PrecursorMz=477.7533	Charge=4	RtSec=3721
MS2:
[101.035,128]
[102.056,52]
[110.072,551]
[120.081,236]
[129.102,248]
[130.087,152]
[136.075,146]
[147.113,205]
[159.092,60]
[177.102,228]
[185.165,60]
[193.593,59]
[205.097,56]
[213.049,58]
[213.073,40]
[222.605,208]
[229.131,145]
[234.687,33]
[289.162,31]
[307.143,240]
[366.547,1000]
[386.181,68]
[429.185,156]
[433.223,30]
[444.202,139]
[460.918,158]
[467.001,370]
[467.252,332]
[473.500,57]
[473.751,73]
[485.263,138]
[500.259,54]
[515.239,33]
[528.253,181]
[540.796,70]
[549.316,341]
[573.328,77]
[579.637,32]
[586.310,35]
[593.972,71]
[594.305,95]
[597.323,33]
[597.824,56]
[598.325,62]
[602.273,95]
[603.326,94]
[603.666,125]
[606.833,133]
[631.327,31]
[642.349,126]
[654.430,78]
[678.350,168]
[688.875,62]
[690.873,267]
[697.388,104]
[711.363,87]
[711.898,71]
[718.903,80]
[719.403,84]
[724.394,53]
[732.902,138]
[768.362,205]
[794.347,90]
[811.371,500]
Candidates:
1) (carb)-GGDRVPADLRIISAHGCK - moderate, 75%
Measured neutral mass: 1906.984 Da
Ions assigned: 147.113 is y_1 | 307.143 is y_3 | 444.202 is y_4 | 222.605 is y_4^2 | 515.239 is y_5 | 602.273 is y_6 | 549.316 is y_10^2 | 366.547 is y_10^3 | 606.833 is y_11^2 | 642.349 is y_12^2 | 690.873 is y_13^2 | 460.918 is y_13^3 | 603.326 is y_17^3 | 101.035 is b_1 | 429.185 is b_4 | 528.253 is b_5 | 811.371 is b_8 | 597.323 is b_11^2 | 697.388 is b_13^2 | 732.902 is b_14^2 | 129.102 is y_1-H2O | 130.087 is y_1-NH3 | 597.824 is y_11-H2O^2 | 794.347 is b_8-NH3 | 688.875 is b_13-NH3^2 | 724.394 is b_14-NH3^2 | 500.259 is a_5 | 473.500 is prec-NH3^4 | 110.072 is H immonium | 473.751 is prec-NH3^4 13C | 598.325 is y_11-H2O^2 13C | 603.666 is y_17^3 13C

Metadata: Taxon: Mus musculus. Recorded for this sample: strain: C57BL/10J; extract: SDS lysate, MED FASP LysC and trypsin digest. The peptides come from proteins digested with trypsin. Which instrument and fragmentation? Q Exactive HF and HCD.